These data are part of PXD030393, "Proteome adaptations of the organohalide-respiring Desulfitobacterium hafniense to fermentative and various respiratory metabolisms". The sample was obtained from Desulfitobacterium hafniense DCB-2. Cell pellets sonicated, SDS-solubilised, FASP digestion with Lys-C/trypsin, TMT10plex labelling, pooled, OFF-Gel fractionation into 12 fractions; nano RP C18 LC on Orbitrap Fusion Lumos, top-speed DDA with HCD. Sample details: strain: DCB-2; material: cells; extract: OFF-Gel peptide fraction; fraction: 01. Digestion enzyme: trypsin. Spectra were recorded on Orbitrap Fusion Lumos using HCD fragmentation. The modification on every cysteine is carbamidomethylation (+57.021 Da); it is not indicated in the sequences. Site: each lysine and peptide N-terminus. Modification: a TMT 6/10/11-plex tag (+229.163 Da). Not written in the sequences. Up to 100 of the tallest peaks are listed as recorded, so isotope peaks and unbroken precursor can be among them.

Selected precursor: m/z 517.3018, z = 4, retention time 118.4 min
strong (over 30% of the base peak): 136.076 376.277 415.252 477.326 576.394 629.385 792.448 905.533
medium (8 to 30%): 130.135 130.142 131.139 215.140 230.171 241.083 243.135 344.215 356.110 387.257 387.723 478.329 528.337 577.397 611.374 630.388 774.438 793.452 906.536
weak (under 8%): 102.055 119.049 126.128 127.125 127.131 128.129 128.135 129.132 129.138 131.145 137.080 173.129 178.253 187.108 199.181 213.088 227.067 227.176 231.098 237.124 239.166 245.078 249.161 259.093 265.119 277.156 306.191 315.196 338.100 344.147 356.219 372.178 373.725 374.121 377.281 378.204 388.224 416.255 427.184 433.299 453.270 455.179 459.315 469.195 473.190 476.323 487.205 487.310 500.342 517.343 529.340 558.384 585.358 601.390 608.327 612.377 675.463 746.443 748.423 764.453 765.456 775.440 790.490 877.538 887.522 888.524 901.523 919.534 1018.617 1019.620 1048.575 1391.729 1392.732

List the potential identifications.
NALTYLLEEDVVTK
Confidence: 99%
Could also be: -

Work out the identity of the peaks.
y2+ (477.326); b5+ (792.448); b4+ (629.385); imm(Y) (136.076); b2+ (415.252); b6+ (905.533); y1+ (376.277); y3+ (576.394); b4-H2O+ (611.374); b3+ (528.337); b5+ 13C (793.452); y2+ 13C (478.329); b6+ 13C (906.536); b5-H2O+ (774.438); whole tag (230.171); int(LE) (243.135); b1+ (344.215); b4+ 13C (630.388); int(EED-H2O) (356.110); reporter (130.142); reporter (131.139); int(LT) (215.140); reporter (130.135); a2+ (387.257); int(EE-H2O) (241.083); y3+ 13C (577.397); reporter (129.132); reporter (129.138); b4-H2O+ 13C (612.377); b7+ (1018.617); int(EED) (374.121); a5+ (764.453); int(LEED) (487.205); reporter (131.145); reporter (128.135); b5-H2O+ 13C (775.440); b3+ 13C (529.340); y4+ (675.463); int(LL-CO) (199.181); y5+ (790.490); reporter (126.128); y3-H2O+ (558.384); int(ED) (245.078); b6-H2O+ (887.522); int(YL-CO) (249.161); int(TY-CO) (237.124); b7+ 13C (1019.620); b2+ 13C (416.255); y1+ 13C (377.281); y6+ (919.534); reporter (128.129); a3+ (500.342); reporter (127.125); int(YL) (277.156); int(LL) (227.176); int(TY) (265.119); y2++ (239.166); a4+ (601.390); reporter (127.131); int(LEE) (372.178); int(EE) (259.093); b10+ 13C (1392.732); a6+ (877.538); b10+ (1391.729); int(ED-H2O) (227.067); y2-H2O+ (459.315); y7+ (1048.575); imm(Y) 13C (137.080); b6-H2O+ 13C (888.524); int(EDV) (344.147); a5+ 13C (765.456); int(EE-CO) (231.098); y6-H2O+ (901.523); int(LTY) (378.204); imm(E) (102.055); int(LLE) (356.219); int(EEDV) (473.190)

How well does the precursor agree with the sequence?
Compared with the calculated m/z (517.3001), the error amounts to +3.3 ppm.